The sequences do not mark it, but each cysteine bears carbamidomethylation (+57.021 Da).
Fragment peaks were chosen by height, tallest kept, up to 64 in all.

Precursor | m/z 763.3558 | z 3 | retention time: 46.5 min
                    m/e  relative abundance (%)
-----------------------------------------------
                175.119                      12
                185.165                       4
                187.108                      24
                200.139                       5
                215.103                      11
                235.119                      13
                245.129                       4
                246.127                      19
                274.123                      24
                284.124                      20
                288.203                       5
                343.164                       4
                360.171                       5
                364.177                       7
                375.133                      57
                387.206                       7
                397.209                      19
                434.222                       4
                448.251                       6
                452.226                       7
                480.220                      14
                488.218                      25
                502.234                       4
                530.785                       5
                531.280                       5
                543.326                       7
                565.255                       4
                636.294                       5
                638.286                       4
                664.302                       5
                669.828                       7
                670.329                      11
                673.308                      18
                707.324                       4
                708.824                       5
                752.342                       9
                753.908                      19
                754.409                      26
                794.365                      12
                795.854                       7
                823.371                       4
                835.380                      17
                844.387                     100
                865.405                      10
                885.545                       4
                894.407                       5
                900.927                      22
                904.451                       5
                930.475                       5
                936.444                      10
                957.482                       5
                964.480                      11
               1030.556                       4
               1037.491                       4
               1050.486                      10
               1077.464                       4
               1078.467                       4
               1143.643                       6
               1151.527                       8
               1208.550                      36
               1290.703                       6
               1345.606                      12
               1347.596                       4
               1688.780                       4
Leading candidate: DVCLIPSSAHGTNAASAAMAGMR, 0.99
PTMs: only the fixed ones | Calculated mass: 2287.0508 Da | Precursor error: -2.3 ppm | Intensity explained: 66% | Cleavages seen: 18 of 22 | From protein: Glycine dehydrogenase (decarboxylating) (gcvP, Q0RBX3)
Matched peaks: y1 175.119, y4 434.222, y5 565.255, y6 636.294, y8 794.365, y9 865.405, y10 936.444, y11 1050.486, y12 1151.527, y13 1208.550, y14 1345.606, y14++ 673.308, y15++ 708.824, y16++ 752.342, y17++ 795.854, y18++ 844.387, y19++ 900.927, y21++ 1037.491, b2 215.103, b3 375.133, b4 488.218, y14-H2O++ 664.302, y18-H2O++ 835.380, a2 187.108, internal CL-CO 246.127, internal CL 274.123, internal PSSA 343.164, internal CLI 387.206, internal PSSAH 480.220

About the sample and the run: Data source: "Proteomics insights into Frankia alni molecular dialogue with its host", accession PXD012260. Species sampled: Frankia alni ACN14a. Protein digestion was performed with trypsin. Measurements were performed with Q Exactive as the instrument.